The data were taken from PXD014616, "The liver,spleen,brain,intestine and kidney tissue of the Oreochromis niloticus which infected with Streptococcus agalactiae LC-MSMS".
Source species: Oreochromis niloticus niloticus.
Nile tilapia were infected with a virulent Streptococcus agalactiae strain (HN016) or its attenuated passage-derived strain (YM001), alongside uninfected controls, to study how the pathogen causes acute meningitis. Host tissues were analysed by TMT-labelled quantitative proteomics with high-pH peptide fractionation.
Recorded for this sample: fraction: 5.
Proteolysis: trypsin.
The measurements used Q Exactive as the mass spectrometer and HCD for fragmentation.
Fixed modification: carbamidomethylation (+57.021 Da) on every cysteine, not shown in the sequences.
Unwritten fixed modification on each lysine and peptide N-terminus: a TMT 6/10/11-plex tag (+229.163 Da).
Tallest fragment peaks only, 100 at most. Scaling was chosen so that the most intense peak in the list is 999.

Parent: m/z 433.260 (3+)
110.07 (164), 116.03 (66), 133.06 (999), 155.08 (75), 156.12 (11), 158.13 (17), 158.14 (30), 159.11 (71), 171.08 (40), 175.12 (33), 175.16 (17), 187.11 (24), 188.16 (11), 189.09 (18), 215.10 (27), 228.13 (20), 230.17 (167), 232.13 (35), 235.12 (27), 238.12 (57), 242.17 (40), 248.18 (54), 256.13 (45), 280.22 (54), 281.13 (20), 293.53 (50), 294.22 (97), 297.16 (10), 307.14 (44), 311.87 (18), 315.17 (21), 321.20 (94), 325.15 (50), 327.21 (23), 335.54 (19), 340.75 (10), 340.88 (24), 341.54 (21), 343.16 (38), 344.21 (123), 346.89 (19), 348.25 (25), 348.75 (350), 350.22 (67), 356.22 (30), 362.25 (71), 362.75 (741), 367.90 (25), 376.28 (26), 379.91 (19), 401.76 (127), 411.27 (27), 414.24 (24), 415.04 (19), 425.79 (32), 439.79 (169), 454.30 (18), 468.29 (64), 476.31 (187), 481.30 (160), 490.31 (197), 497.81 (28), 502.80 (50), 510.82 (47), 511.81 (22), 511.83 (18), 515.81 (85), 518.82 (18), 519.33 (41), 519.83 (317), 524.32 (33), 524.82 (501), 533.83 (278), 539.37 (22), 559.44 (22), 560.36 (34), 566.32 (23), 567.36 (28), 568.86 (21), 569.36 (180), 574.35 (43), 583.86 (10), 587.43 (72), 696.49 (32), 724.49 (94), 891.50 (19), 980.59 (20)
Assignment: KHPGTSVN (confident, 99%)
Mods: only the fixed ones; Matched intensity: 59%; Bonds covered: 7 of 7; Protein match: High mobility group protein B2 (HMGB2, I3JI16); Position in protein: 30-37; Protein's organism: Oreochromis niloticus; Precursor neutral mass: 1296.758 Da; Order taken from the database: none
Labelled peaks:
110.07 imm(H)
116.03 y1-NH3+
133.06 y1+
155.08 internal PG
159.11 internal SV-CO
171.08 internal TS-H2O
187.11 internal SV
189.09 internal TS
215.10 y2-NH3+
230.17 whole tag
232.13 y2+
235.12 internal HP
238.12 internal PGT-H2O
256.13 internal PGT
294.22 b1++
343.16 internal PGTS
362.75 b2++
411.27 b3++
439.79 b4++
481.30 b5-H2O++
490.31 b5++
524.82 b6-H2O++
533.83 b6++
559.44 a1+
574.35 b7-H2O++
587.43 b1+
696.49 a2+
724.49 b2+